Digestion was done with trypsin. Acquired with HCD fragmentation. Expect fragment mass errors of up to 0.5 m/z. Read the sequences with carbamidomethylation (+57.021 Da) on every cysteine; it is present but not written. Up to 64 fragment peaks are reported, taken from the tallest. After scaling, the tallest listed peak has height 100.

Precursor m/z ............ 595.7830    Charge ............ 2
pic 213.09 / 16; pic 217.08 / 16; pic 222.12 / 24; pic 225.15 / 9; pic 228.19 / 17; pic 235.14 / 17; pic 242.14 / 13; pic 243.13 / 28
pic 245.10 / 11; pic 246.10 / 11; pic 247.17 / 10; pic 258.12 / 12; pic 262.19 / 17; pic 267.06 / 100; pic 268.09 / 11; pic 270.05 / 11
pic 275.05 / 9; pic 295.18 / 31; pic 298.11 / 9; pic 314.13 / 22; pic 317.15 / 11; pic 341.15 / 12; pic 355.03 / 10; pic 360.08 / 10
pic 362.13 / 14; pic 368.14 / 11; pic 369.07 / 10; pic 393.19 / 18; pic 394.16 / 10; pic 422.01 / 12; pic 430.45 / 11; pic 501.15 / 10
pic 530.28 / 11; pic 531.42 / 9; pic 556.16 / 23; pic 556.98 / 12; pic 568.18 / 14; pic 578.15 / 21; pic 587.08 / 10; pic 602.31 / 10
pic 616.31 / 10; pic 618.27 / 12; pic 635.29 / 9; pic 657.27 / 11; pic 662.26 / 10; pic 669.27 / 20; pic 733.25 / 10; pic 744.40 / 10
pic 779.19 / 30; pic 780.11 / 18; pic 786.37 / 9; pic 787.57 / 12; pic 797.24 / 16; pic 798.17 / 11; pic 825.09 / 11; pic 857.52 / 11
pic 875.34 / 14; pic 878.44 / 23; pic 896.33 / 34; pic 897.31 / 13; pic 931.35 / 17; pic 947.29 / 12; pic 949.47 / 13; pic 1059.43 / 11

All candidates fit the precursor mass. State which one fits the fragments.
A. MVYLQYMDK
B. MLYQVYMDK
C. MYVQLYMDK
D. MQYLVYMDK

C, which is MYVQLYMDK. The number of matched b and y ions is 9 for A, 8 for B, 12 for C and 8 for D.

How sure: 99%
Identified fragments:
a2	267.06
y7	896.33
b2	295.18
y4	556.16
y7-H2O	878.44
y5	669.27
y3	393.19
y2	262.19
y6	797.24
y7 iso1	897.31
b5-NH3	618.27
y8	1059.43
y8++	530.28
y2-NH3	245.10
b5	635.29